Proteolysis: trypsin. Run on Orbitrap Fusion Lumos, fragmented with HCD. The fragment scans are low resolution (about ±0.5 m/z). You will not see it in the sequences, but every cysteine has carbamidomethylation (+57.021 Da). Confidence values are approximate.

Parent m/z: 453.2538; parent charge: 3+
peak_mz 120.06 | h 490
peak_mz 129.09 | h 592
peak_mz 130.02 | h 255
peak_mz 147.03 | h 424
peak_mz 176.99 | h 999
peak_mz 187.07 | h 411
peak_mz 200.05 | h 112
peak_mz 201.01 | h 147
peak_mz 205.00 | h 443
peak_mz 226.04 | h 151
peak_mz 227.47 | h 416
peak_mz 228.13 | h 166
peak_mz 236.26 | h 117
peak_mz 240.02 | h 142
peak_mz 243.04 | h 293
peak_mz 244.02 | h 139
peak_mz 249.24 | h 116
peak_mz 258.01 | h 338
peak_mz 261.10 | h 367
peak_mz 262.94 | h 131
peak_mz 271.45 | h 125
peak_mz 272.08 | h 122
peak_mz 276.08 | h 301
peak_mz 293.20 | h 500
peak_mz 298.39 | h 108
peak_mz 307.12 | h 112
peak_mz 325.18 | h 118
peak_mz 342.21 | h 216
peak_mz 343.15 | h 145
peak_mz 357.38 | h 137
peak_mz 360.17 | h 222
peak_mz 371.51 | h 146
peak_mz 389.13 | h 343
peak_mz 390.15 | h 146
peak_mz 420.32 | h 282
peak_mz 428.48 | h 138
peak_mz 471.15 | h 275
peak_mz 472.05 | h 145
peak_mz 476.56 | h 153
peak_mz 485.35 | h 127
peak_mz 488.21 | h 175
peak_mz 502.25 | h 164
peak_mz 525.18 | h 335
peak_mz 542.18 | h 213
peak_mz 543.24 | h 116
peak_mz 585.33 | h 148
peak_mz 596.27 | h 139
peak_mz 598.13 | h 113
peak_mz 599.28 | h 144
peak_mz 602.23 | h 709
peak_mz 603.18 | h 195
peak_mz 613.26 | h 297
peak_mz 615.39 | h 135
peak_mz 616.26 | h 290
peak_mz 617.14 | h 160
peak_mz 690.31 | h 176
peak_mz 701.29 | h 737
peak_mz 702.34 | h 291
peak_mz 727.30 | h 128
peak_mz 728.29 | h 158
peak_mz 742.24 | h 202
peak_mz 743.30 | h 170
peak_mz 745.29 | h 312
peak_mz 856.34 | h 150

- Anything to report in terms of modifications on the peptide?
  Negative.

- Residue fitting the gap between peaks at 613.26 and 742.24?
  A residue mass of 129.04, that of glutamate (E), matches the observed gap of 128.98.

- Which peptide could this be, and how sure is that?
  KRADAAENLLEK
Probability correct: 0.99

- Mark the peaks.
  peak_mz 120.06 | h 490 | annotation n/a
peak_mz 129.09 | h 592 | annotation y1-H2O
peak_mz 130.02 | h 255 | annotation n/a
peak_mz 147.03 | h 424 | annotation y1
peak_mz 176.99 | h 999 | annotation n/a
peak_mz 187.07 | h 411 | annotation n/a
peak_mz 200.05 | h 112 | annotation n/a
peak_mz 201.01 | h 147 | annotation n/a
peak_mz 205.00 | h 443 | annotation b6 3+
peak_mz 226.04 | h 151 | annotation n/a
peak_mz 227.47 | h 416 | annotation n/a
peak_mz 228.13 | h 166 | annotation n/a
peak_mz 236.26 | h 117 | annotation b4 2+
peak_mz 240.02 | h 142 | annotation n/a
peak_mz 243.04 | h 293 | annotation n/a
peak_mz 244.02 | h 139 | annotation n/a
peak_mz 249.24 | h 116 | annotation n/a
peak_mz 258.01 | h 338 | annotation n/a
peak_mz 261.10 | h 367 | annotation n/a
peak_mz 262.94 | h 131 | annotation n/a
peak_mz 271.45 | h 125 | annotation n/a
peak_mz 272.08 | h 122 | annotation n/a
peak_mz 276.08 | h 301 | annotation y2
peak_mz 293.20 | h 500 | annotation n/a
peak_mz 298.39 | h 108 | annotation n/a
peak_mz 307.12 | h 112 | annotation b6 2+
peak_mz 325.18 | h 118 | annotation n/a
peak_mz 342.21 | h 216 | annotation n/a
peak_mz 343.15 | h 145 | annotation n/a
peak_mz 357.38 | h 137 | annotation n/a
peak_mz 360.17 | h 222 | annotation n/a
peak_mz 371.51 | h 146 | annotation b7 2+
peak_mz 389.13 | h 343 | annotation y3
peak_mz 390.15 | h 146 | annotation n/a
peak_mz 420.32 | h 282 | annotation n/a
peak_mz 428.48 | h 138 | annotation n/a
peak_mz 471.15 | h 275 | annotation b4
peak_mz 472.05 | h 145 | annotation n/a
peak_mz 476.56 | h 153 | annotation n/a
peak_mz 485.35 | h 127 | annotation b9 2+
peak_mz 488.21 | h 175 | annotation n/a
peak_mz 502.25 | h 164 | annotation y4
peak_mz 525.18 | h 335 | annotation b5-NH3
peak_mz 542.18 | h 213 | annotation b5
peak_mz 543.24 | h 116 | annotation n/a
peak_mz 585.33 | h 148 | annotation n/a
peak_mz 596.27 | h 139 | annotation n/a
peak_mz 598.13 | h 113 | annotation n/a
peak_mz 599.28 | h 144 | annotation y5-NH3
peak_mz 602.23 | h 709 | annotation n/a
peak_mz 603.18 | h 195 | annotation n/a
peak_mz 613.26 | h 297 | annotation b6
peak_mz 615.39 | h 135 | annotation y11 2+
peak_mz 616.26 | h 290 | annotation y5
peak_mz 617.14 | h 160 | annotation n/a
peak_mz 690.31 | h 176 | annotation n/a
peak_mz 701.29 | h 737 | annotation n/a
peak_mz 702.34 | h 291 | annotation n/a
peak_mz 727.30 | h 128 | annotation n/a
peak_mz 728.29 | h 158 | annotation y6-NH3
peak_mz 742.24 | h 202 | annotation b7
peak_mz 743.30 | h 170 | annotation n/a
peak_mz 745.29 | h 312 | annotation y6
peak_mz 856.34 | h 150 | annotation b8

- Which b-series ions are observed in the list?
  b4, b5, b6, b7, b8 and b9.